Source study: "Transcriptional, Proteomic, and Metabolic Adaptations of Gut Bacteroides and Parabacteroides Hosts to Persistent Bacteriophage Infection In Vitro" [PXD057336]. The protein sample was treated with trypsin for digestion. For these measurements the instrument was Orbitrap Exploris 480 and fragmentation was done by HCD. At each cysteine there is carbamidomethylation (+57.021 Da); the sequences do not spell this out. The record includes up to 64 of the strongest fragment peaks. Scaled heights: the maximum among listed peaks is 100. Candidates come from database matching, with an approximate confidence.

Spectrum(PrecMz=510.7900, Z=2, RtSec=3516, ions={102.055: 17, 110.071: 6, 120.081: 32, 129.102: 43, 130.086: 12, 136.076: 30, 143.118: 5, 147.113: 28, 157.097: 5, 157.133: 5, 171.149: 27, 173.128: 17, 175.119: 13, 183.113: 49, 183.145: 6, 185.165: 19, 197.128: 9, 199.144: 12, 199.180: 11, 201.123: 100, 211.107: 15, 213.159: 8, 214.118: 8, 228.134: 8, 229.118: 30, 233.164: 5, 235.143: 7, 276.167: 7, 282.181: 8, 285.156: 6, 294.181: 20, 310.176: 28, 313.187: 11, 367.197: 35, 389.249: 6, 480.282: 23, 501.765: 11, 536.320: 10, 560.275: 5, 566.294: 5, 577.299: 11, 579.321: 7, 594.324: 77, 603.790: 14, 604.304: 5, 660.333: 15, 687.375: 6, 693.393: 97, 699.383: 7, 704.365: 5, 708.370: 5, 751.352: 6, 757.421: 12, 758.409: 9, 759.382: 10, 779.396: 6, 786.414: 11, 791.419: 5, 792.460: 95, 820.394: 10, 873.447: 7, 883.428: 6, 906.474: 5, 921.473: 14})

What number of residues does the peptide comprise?
9 residues.

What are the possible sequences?
EVVVNIGYK
Chance of being right: 99%

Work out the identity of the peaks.
102.055,a1
129.102,y1-H2O
130.086,y1-NH3
136.076,immonium Y
147.113,y1
171.149,internal-VV-CO
199.144,internal-VV
201.123,a2
211.107,b2-H2O
214.118,internal-VN
228.134,internal-NI
229.118,b2
285.156,internal-NIG
310.176,y2
313.187,internal-VVN
367.197,y3
480.282,y4
577.299,y5-NH3
594.324,y5
693.393,y6
792.460,y7

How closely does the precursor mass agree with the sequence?
The error is +0.3 ppm relative to the theoretical m/z of 510.7898.

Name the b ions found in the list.
b2.

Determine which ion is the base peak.
The ion a2 gives the peak at m/z 201.123; it corresponds to the first 2 residues (EV), charge 1+, minus CO.

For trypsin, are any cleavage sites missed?
The peptide contains none.